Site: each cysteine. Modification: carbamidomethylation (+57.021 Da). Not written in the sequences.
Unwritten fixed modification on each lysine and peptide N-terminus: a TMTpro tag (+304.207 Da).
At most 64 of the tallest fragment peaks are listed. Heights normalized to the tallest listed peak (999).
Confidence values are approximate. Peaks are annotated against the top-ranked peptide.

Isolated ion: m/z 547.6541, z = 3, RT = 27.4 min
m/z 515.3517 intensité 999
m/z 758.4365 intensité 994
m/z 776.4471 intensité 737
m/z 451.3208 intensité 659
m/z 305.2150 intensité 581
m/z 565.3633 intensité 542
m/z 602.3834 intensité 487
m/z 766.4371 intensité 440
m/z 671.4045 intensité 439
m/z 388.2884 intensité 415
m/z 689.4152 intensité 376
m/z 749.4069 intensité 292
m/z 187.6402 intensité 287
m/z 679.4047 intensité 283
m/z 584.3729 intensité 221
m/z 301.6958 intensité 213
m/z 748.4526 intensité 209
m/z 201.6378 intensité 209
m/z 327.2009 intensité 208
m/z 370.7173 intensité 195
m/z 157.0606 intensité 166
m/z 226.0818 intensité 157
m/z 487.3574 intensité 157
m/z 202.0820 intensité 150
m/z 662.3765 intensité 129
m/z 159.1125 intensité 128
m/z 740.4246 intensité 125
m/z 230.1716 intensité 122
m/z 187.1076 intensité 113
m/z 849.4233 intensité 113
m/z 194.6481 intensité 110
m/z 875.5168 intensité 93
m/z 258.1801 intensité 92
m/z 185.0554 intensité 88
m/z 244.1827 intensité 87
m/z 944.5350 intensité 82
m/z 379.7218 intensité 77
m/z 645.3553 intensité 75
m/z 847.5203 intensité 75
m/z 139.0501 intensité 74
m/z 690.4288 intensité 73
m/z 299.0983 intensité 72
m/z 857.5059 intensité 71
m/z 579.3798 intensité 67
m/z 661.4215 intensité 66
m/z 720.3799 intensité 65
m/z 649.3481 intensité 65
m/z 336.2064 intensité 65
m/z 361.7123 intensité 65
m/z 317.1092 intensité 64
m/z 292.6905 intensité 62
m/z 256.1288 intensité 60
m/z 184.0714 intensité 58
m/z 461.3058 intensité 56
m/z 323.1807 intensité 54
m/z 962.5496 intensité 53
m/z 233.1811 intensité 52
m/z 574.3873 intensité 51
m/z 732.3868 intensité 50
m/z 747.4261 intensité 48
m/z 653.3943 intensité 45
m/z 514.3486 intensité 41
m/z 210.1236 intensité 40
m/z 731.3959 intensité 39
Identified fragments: 451.3208 y1 +K; 565.3633 y2 +N; 679.4047 y3 +N; 766.4371 y4 +S; 515.3517 b2 +PL; 602.3834 b3 +S; 689.4152 b4 +S; 776.4471 b5 +S; 875.5168 b6 +V; 962.5496 b7 +S; 662.3765 y3-NH3; 749.4069 y4-NH3; 584.3729 b3-H2O; 671.4045 b4-H2O; 758.4365 b5-H2O; 857.5059 b6-H2O; 944.5350 b7-H2O; 487.3574 a2; 574.3873 a3; 661.4215 a4; 748.4526 a5; 847.5203 a6; 159.1125 internal SV-CO; 184.0714 internal SN-H2O; 187.1076 internal SV; 202.0820 internal SN; 305.2150 tag ion
Call: PLSSSVSNNK
Certainty: 0.99
Mods: only the fixed ones | Formula: C58[13C]14H123N15[15N]4O23 | Calculated mass: 1639.9390 Da | Mass error: +0.9 ppm | Matched intensity: 69% | Bond coverage: 8 of 9 | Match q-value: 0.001 | Protein match: YTH domain-containing protein 1 (YTHDC1, Q96MU7) | Location: 73-82 | Species: Homo sapiens | Neutral mass: 1639.940 Da

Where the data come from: The sample was taken from Homo sapiens. Conditions of this sample: material: cells. Proteolytic enzyme: trypsin. Spectra were acquired by HCD fragmentation.